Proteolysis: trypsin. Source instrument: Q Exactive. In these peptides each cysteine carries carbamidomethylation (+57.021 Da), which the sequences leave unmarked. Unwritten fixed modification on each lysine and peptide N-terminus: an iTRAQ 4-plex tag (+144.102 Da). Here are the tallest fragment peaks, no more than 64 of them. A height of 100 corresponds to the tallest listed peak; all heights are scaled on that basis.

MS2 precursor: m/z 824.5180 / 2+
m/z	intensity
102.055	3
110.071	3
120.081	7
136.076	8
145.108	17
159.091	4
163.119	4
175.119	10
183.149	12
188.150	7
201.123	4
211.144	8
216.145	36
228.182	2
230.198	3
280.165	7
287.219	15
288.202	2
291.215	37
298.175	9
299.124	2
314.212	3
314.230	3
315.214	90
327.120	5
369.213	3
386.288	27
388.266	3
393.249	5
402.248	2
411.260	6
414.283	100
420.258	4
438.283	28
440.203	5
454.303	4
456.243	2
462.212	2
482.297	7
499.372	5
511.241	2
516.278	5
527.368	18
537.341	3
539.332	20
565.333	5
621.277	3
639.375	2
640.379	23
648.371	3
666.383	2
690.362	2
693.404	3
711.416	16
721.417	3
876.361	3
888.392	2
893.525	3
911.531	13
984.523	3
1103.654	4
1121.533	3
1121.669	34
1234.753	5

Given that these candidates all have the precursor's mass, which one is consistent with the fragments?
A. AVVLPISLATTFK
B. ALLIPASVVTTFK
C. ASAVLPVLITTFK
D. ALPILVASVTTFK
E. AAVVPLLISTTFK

Option A, AVVLPISLATTFK.

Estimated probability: 99%
Ions assigned: [(120.081, "imm(F)"), (145.108, "whole tag"), (183.149, "internal LP-CO"), (188.150, "a1"), (201.123, "internal IS"), (211.144, "internal LP"), (216.145, "b1"), (280.165, "internal PIS-H2O"), (287.219, "a2"), (291.215, "y1"), (298.175, "internal PIS"), (315.214, "b2"), (386.288, "a3"), (411.260, "internal LPIS"), (414.283, "b3"), (438.283, "y2"), (482.297, "internal PISLA"), (499.372, "a4"), (527.368, "b4"), (539.332, "y3"), (640.379, "y4"), (693.404, "y5-H2O"), (711.416, "y5"), (893.525, "y7-H2O"), (911.531, "y7"), (1103.654, "y9-H2O"), (1121.669, "y9"), (1234.753, "y10")]